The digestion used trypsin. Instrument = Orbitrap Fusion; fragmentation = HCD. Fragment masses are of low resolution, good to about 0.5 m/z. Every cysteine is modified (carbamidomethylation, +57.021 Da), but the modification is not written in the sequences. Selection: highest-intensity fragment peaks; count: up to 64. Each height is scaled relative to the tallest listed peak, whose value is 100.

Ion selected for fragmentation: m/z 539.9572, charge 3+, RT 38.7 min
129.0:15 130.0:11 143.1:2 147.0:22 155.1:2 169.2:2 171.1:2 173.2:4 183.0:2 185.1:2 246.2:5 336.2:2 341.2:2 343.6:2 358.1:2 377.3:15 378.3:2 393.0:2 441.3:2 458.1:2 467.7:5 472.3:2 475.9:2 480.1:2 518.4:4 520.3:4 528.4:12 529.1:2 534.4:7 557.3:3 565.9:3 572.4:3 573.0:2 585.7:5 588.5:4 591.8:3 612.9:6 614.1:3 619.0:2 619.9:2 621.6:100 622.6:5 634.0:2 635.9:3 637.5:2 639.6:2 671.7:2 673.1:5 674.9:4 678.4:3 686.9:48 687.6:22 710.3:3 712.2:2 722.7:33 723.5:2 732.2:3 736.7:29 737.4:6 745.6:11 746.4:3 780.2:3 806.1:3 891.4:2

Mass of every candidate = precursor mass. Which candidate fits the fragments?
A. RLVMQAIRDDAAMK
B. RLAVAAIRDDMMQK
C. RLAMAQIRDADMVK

C

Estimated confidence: confident, 99%
Annotated peaks: 621.6 b11++; 686.9 b12++; 722.7 y13-H2O++; 736.7 b13++; 147.0 y1+; 377.3 y3+; 129.0 a1+ or y1-H2O+; 528.4 b9++; 246.2 y2+; 674.9 y12++; 678.4 y6+; 472.3 b4+; 378.3 y3+ M+1